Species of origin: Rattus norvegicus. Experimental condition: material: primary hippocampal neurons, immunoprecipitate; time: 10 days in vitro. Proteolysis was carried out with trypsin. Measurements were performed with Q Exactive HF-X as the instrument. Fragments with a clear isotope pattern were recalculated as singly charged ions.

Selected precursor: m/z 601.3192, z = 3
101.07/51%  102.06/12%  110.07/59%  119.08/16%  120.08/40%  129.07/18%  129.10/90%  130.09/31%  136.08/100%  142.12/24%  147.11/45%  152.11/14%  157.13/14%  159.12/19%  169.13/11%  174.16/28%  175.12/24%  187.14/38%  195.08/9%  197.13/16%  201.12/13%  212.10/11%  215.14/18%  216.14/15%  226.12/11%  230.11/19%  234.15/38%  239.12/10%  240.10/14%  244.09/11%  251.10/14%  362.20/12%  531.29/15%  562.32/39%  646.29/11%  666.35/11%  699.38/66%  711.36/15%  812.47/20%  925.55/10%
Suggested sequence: LTQQYNELLHSLQSK, 99%
PTMs: none
Calculated mass: 1800.9370 Da
Precursor mass error: -0.7 ppm
Share of listed intensity explained: 70%
Cleavages seen: 9 of 14
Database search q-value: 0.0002
Order taken from the database: L1-T2, Y5-E7, S11-L12
Ions assigned:
101.07/51%[Imm-Q]  102.06/12%[Imm-E]  110.07/59%[Imm-H]  119.08/16%[?]  120.08/40%[?]  129.07/18%[?]  129.10/90%[y1-H2O]  130.09/31%[y1-NH3]  136.08/100%[Imm-Y]  142.12/24%[?]  147.11/45%[y1]  152.11/14%[?]  157.13/14%[?]  159.12/19%[?]  169.13/11%[?]  174.16/28%[?]  175.12/24%[?]  187.14/38%[a2]  195.08/9%[?]  197.13/16%[b2-H2O]  201.12/13%[int. SL]  212.10/11%[int. TQ-H2O]  215.14/18%[b2]  216.14/15%[y2-H2O]  226.12/11%[?]  230.11/19%[int. TQ]  234.15/38%[y2]  239.12/10%[?]  240.10/14%[?]  244.09/11%[int. NE]  251.10/14%[?]  362.20/12%[y3]  531.29/15%[?]  562.32/39%[y5]  646.29/11%[?]  666.35/11%[y11++]  699.38/66%[y6]  711.36/15%[?]  812.47/20%[y7]  925.55/10%[y8]